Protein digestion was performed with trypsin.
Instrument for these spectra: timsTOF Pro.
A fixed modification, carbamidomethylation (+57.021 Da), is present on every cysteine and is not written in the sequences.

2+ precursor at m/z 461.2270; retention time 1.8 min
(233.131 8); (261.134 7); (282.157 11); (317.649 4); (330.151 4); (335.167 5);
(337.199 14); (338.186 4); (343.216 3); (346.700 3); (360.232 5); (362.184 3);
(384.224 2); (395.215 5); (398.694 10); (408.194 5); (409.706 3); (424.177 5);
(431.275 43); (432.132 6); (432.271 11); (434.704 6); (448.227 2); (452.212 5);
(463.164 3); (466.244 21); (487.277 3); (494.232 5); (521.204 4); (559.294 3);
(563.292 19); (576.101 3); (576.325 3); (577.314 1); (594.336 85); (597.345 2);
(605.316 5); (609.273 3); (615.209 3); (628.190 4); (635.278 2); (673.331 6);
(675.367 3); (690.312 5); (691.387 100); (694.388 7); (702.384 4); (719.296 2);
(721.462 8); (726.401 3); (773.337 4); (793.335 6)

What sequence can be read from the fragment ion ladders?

Precursor m/z 461.2270, charge 2+, neutral mass 920.439 Da.

The y-ion series, read from the C-terminus, with a start of 19.018 (water plus a proton):
y(n) 360.232: +341.214 = residues not identified by this step
y(n) 431.275: +71.043 = A
y(n) 594.336: +163.061 = Y
y(n) 691.387: +97.051 = P
Difference between MH+ and the last y ion: 230.06 = a gap consistent with D + D

Partial sequence: [gap 230.06]PYA[gap 341.214].

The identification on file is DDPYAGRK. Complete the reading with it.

- DD: calculated 230.054, observed 230.06
- GRK: calculated 341.218, observed 341.214
Its calculated mass is 920.435 Da, and the precursor gives 920.439.

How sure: 0.99
Annotated peaks: y3 = 360.232 | y4 = 431.275 | y5 = 594.336 | y6 = 691.387 | y5-NH3 = 577.314 | p-H2O++ = 452.212 | internal-YAGR = 448.227